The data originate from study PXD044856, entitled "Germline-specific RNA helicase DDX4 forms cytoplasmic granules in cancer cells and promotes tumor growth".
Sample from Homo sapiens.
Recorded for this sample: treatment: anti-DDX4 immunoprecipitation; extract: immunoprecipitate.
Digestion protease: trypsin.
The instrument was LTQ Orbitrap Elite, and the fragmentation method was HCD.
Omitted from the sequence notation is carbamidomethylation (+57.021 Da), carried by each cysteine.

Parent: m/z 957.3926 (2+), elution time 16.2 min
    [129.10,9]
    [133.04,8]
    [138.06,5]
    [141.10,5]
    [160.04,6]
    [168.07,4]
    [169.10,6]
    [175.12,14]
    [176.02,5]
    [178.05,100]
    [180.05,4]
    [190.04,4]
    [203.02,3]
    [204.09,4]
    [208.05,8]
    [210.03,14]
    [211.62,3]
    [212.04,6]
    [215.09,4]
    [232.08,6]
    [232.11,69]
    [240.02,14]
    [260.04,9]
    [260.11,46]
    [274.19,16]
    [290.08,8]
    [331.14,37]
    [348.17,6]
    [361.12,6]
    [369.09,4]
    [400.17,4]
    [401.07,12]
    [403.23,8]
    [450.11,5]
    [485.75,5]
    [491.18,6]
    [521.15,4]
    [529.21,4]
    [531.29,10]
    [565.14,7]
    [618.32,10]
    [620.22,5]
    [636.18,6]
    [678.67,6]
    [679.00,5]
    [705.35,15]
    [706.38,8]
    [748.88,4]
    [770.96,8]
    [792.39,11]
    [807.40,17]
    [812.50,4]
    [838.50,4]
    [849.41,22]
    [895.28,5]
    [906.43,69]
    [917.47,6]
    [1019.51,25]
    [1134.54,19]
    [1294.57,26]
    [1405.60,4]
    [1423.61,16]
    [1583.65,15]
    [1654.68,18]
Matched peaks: 175.12 -> y(1) +R | 274.19 -> y(2) +V | 403.23 -> y(3) +E | 531.29 -> y(5) +GA | 618.32 -> y(6) +S | 705.35 -> y(7) +S | 792.39 -> y(8) +S | 849.41 -> y(9) +G | 906.43 -> y(10) +G | 1019.51 -> y(11) +L | 1134.54 -> y(12) +D | 1294.57 -> y(13) +C | 1423.61 -> y(14) +E | 1583.65 -> y(15) +C | 1654.68 -> y(16) +A | 260.11 -> b(2) +CV | 331.14 -> b(3) +A | 491.18 -> b(4) +C | 620.22 -> b(5) +E | 895.28 -> b(7) +CD | 1405.60 -> y(14)-18 | 133.04 -> a(1) | 232.11 -> a(2) | 232.08 -> internal AC | 290.08 -> internal CE | 361.12 -> internal ACE | 450.11 -> internal CEC | 521.15 -> internal ACEC | 565.14 -> internal CECD
Interpretation: CVACECDLGGSSSGAEVR
Reliability: high
Modifications: only the fixed ones; Molecular formula: C72H120N24O31S3; Precursor mass error: -0.4 ppm; Share of listed intensity explained: 62%; Cleavages seen: 15 of 17; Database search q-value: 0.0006; Protein match: LIM domain only protein 7 (LMO7, Q8WWI1); Residues: 1643-1660; Order not shown by the fragments: C1-V2, G14-A15